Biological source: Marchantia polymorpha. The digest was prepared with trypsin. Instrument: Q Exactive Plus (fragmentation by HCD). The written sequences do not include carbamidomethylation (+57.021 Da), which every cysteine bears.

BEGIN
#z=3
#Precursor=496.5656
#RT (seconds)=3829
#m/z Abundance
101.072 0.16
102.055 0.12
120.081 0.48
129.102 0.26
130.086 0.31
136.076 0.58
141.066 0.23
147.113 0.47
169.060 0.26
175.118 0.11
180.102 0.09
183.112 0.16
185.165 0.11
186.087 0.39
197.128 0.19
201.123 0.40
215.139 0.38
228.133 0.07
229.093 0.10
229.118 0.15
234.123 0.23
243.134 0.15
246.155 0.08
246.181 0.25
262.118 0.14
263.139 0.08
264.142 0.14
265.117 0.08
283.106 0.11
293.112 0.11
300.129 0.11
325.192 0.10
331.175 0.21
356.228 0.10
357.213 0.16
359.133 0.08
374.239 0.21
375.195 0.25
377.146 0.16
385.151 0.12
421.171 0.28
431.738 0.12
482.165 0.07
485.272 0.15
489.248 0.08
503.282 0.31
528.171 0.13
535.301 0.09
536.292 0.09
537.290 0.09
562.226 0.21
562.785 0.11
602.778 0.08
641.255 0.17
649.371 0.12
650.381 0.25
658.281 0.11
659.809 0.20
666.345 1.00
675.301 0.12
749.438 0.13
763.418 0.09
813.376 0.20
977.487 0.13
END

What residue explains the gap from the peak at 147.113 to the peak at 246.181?
Gap 99.068: valine (V), residue mass 99.068.

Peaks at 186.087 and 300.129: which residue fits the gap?
The match is asparagine (N): gap 114.042, residue mass 114.043.

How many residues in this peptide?
12 amino acid residues.

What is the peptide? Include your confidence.
  ANNFDLM(ox)YEQVK, probability 99%

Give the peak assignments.
m/z 147.11: y1
m/z 246.18: y2
m/z 374.24: y3
m/z 503.28: y4
m/z 666.35: y5
m/z 813.38: y6
m/z 186.09: b2
m/z 300.13: b3
m/z 562.23: b5
m/z 129.10: y1-H2O
m/z 130.09: y1-NH3
m/z 356.23: y3-H2O
m/z 357.21: y3-NH3
m/z 485.27: y4-H2O
m/z 977.49: y8-CH4SO
m/z 169.06: b2-NH3
m/z 283.11: b3-NH3
m/z 658.28: b6-NH3
m/z 201.12: DL-CO internal
m/z 228.13: QV internal
m/z 229.09: NN internal
m/z 229.12: DL internal
m/z 234.12: NF-CO internal
m/z 262.12: NF internal
m/z 265.12: YE-CO internal
m/z 293.11: YE internal
m/z 377.15: NFD internal
m/z 421.17: YEQ internal
m/z 101.07: imm(Q)
m/z 102.06: imm(E)
m/z 120.08: imm(F)
m/z 136.08: imm(Y)

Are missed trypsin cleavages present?
No, none.

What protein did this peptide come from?
Phosphoribulokinase (AXG93_4225s1160, A0A176WTE0), residues 166 to 177.

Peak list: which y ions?
y1, y2, y3, y4, y5 and y6.